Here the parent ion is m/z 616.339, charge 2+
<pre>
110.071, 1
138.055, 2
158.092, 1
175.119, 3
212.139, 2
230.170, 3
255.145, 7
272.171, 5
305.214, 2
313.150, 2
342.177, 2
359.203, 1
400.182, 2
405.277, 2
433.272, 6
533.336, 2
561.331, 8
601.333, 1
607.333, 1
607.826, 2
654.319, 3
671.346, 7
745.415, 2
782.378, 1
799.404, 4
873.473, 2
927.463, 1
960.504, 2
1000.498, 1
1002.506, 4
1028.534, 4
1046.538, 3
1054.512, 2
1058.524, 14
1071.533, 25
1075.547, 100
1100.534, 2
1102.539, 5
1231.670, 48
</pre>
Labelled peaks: [(175.119, "y1"), (272.171, "y2"), (359.203, "y3"), (671.346, "y6"), (799.404, "y7"), (433.272, "b1"), (561.331, "b2"), (745.415, "b4"), (873.473, "b5"), (960.504, "b6"), (158.092, "y1-NH3"), (255.145, "y2-NH3"), (342.177, "y3-NH3"), (654.319, "y6-NH3"), (782.378, "y7-NH3"), (405.277, "a1"), (533.336, "a2"), (607.333, "precursor-H2O 2+"), (607.826, "precursor-NH3 2+"), (1231.670, "precursor"), (313.150, "QPS internal"), (400.182, "PSQS internal"), (305.214, "intact tag")]
Candidate peptides:
1) [+304.2071]-QQPSQSPR | confident
Calculated mass: 1230.6641 Da | Backbone bonds with an ion: 6 of 7 | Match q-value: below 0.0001 | Protein match: Zinc phosphodiesterase ELAC protein 2 (Elac2, Q80Y81) | Location: 186-193 | Protein's organism: Mus musculus | Observed mass: 1230.663 Da | Order not shown by the fragments: P3-S4

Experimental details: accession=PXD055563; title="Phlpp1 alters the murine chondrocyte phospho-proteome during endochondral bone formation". The sample was obtained from Mus musculus. Experimental condition: material: chondrocytes; extract: total protein (unenriched); fraction: 05. The proteins had been digested by trypsin. Mass spectrometer used: Orbitrap Fusion Lumos.